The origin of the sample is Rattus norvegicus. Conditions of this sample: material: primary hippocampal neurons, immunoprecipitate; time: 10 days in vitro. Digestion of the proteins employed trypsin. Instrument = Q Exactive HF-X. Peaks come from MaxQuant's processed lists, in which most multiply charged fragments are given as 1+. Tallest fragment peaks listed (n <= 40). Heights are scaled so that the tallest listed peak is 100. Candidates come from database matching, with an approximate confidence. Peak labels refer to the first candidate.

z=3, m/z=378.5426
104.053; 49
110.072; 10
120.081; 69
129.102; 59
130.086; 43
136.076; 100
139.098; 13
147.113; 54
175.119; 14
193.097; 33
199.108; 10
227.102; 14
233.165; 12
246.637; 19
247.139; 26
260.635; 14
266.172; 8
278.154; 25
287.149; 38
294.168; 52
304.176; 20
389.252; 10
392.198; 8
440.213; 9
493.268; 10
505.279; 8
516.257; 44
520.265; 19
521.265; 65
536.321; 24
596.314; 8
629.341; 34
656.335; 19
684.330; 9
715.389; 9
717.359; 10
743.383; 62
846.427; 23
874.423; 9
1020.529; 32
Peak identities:
ion	m/z
imm. M	104.053
imm. F	120.081
y1-18	129.102
y1-17	130.086
y1	147.113
a2	233.165
y2	278.154
y3	392.198
internal PDLN	440.213
y4	505.279
internal FRPD	516.257
b5	629.341
y6	717.359
y8	1020.529
Likeliest peptide: LFRPDLNMK
Certainty: almost certain
Lower-ranked matches: -
Mods: none
Molecular formula: C51H84N14O13S
Calculated mass: 1132.6063 Da
Precursor mass error: -0.3 ppm
Explained intensity: 42%
Backbone bonds with an ion: 6 of 8
Measured neutral mass: 1132.606 Da
Order taken from the database: F2-R3, P4-D5